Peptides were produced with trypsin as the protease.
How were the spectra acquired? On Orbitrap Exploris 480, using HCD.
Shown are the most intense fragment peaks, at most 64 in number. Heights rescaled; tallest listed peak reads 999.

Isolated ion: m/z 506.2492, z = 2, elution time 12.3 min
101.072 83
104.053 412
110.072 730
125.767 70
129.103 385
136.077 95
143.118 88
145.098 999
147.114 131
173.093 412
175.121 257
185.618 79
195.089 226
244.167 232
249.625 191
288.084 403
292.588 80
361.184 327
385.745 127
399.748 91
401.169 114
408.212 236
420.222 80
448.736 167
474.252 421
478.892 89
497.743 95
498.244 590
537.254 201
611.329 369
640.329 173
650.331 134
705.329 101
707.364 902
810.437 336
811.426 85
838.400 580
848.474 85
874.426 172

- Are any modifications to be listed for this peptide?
  None.

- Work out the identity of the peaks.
  175.12 → y1
361.18 → y3
498.24 → y4
249.63 → y4++
611.33 → y5
420.22 → y7++
448.74 → y8++
288.08 → b3
401.17 → b4
110.07 → H immonium

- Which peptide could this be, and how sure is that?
  DGDIIHGER (0.99)

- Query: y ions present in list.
  y1, y3, y4, y5, y7 and y8.

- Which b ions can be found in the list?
  b3 and b4.

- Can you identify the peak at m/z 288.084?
  Ion: b3. m/z: 288.084. Corresponds to the first 3 residues (DGD), charge 1+.

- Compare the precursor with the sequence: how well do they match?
  By calculation the m/z is 506.2463, which means an error of +5.7 ppm.